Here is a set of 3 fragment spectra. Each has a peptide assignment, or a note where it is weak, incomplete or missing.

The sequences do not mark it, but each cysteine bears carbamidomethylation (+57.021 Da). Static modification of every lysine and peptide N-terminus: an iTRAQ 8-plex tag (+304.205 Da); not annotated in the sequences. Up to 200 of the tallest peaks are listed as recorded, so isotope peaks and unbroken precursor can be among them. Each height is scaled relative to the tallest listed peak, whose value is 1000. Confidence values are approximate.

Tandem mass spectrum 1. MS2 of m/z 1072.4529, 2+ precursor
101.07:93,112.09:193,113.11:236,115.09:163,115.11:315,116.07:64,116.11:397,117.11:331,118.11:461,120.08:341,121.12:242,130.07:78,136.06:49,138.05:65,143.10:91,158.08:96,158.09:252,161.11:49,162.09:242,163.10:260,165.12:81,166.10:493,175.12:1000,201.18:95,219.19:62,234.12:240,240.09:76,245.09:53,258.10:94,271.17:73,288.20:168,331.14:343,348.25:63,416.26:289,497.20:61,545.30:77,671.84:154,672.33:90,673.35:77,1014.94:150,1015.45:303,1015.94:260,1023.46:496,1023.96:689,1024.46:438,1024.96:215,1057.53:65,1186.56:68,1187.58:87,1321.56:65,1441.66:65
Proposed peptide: no peptide assigned

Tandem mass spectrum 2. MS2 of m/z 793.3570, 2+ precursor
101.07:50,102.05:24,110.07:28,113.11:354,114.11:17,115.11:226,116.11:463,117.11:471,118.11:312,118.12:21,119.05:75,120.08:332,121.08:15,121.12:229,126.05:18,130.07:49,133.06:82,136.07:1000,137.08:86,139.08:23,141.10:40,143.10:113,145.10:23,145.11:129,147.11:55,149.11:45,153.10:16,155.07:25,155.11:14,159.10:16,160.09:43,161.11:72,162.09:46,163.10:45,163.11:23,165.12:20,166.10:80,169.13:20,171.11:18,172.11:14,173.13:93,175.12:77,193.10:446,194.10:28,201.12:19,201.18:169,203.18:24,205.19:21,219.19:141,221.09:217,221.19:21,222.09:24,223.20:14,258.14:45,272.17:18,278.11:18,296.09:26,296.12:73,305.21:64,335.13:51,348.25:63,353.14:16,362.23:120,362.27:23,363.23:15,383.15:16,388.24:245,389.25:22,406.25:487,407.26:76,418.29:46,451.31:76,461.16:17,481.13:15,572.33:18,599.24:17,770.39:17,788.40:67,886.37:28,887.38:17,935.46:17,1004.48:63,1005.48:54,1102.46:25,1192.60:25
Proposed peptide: TPS[+79.9663]SEFSIGYGG
Chance of being right: 0.50
Alternative assignments: TPSS[+79.9663]EFSIGYGG (0.40)
The peaks do not settle the modification site.
Identified fragments (best match): immonium E = 102.05 | reporter = 113.11 | reporter = 114.11 | reporter = 115.11 | reporter = 116.11 | reporter = 117.11 | reporter = 118.11 | reporter = 118.12 | reporter = 121.12 | y2+ = 133.06 | immonium Y = 136.07 | immonium Y isotope = 137.08 | int(SIG) = 258.14 | y3-H2O+ = 278.11 | y3+ = 296.12 | cleaved tag = 305.21 | y4-H2O+ = 335.13 | y4+ = 353.14 | b1+ = 406.25 | b1+ isotope = 407.26 | int(PS[+79.9663]SE) = 481.13 | b3-H3PO4+ = 572.33 | b5-H3PO4+ = 788.40 | b5+ = 886.37 | b5+ isotope = 887.38 | b6-H3PO4+ = 935.46 | b7-H2O+ = 1102.46 | b9-H3PO4+ = 1192.60

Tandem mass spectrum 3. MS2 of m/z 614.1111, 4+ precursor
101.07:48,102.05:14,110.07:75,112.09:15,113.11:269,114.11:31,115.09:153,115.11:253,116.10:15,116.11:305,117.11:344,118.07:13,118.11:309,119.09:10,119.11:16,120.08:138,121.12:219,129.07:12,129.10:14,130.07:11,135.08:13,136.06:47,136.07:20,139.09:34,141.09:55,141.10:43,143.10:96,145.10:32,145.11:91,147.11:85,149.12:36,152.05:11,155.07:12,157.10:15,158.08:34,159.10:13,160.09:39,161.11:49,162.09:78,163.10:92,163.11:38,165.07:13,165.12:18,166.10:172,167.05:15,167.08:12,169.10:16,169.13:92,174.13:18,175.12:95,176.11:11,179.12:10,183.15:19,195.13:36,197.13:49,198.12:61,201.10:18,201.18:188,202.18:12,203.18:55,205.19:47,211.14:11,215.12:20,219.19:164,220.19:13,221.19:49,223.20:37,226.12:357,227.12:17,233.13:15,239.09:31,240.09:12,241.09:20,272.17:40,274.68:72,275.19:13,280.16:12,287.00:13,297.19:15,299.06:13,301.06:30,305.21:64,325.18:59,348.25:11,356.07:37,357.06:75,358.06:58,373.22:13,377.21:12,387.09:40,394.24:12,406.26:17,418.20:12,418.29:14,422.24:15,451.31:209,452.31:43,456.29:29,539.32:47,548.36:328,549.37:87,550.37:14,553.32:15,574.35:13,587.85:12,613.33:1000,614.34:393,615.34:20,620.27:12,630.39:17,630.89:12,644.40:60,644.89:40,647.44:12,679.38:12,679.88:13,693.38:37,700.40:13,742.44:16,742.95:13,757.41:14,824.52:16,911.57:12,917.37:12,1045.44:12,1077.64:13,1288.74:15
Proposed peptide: SKSPS[+79.9663]PIPVPQVPK
Chance of being right: 0.80
Alternative assignments: anything else (0.20)
Identified fragments: immonium Q = 101.07 | reporter = 113.11 | reporter = 114.11 | reporter = 115.11 | reporter = 116.10 | reporter = 116.11 | reporter = 117.11 | reporter = 118.11 | reporter = 119.11 | reporter = 121.12 | y2++ = 274.68 | y2++ isotope = 275.19 | y1+ = 451.31 | y1+ isotope = 452.31 | b3++ = 456.29 | b5-H3PO4++ = 539.32 | y2+ = 548.36 | y2+ isotope = 549.37 | y2+ 2nd isotope = 550.37 | b6-H3PO4++ = 587.85 | b7-H3PO4++ = 644.40 | b7-H3PO4++ isotope = 644.89 | y3+ = 647.44 | b7++ = 693.38 | b9-H3PO4++ = 742.44 | b2+ = 824.52 | b3+ = 911.57 | b5-H3PO4+ = 1077.64

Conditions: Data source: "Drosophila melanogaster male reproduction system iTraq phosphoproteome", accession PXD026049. The sample material stems from Drosophila melanogaster. The study asks how Wolbachia (wMel) infection changes the phosphoproteome of the male reproductive system of Drosophila melanogaster, in relation to spermatogenesis. Male reproductive systems from Wolbachia-infected flies and uninfected (Wolbachia-free) flies were compared in three biological replicates each using iTRAQ labelling and phosphopeptide enrichment. The sample: material: male reproductive system (testis, accessory gland, ejaculatory duct, ejaculatory bulb); extract: TiO2 phosphopeptide enrichment; mixed conditions: Wolbachia wMel-infected and uninfected males, 3 replicates each. Enzymatic digestion was performed using trypsin. Spectra were acquired by HCD fragmentation; the instrument was Q Exactive HF.